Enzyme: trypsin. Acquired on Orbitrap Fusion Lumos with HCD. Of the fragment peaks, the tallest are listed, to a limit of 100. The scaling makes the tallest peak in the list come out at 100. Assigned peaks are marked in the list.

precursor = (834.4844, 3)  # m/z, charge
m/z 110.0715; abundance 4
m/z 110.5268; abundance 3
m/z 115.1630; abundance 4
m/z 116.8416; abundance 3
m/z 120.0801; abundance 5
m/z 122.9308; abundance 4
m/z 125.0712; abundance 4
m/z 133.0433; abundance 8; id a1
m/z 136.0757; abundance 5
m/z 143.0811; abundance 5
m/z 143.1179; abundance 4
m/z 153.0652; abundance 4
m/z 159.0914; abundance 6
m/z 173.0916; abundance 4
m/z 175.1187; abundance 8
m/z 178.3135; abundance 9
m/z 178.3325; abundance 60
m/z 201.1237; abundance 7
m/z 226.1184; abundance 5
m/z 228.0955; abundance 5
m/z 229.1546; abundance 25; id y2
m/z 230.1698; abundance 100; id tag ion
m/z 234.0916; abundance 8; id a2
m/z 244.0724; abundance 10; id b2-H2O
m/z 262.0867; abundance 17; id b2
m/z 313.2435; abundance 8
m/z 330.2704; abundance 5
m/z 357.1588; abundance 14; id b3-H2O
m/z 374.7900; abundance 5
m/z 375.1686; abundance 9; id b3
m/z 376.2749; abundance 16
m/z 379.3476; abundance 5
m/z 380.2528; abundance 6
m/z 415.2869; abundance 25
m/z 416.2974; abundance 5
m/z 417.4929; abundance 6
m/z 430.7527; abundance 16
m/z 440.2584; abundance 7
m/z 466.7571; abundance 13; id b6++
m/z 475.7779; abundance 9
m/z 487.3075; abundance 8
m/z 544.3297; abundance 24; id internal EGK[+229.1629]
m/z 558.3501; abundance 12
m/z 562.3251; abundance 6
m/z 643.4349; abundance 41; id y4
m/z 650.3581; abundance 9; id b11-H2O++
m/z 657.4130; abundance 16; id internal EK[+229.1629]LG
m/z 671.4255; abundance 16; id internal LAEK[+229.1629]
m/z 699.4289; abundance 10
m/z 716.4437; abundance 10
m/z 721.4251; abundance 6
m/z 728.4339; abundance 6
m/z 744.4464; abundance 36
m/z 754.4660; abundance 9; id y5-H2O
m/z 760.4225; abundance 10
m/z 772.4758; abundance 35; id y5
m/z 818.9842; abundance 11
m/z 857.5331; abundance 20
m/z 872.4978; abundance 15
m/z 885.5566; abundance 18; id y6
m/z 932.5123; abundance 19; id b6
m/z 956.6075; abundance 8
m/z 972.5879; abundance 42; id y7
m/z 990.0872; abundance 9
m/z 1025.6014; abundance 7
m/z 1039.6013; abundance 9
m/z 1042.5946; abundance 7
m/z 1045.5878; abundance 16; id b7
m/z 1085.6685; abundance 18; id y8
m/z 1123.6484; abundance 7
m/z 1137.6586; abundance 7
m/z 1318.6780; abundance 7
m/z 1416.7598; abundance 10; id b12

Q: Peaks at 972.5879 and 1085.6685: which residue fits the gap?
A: The two peaks differ by 113.0806; this matches leucine or isoleucine (L/I), residue mass 113.0841.

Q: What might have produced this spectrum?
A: C[+57.0215]TLAEK[+229.1629]LGGSAVISLEGK[+229.1629]PL
ID confidence: 0.99

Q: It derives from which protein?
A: Cofilin-1 (CFL1, P23528), residues 147 to 166.

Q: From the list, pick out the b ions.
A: b2, b3, b6, b7 and b12.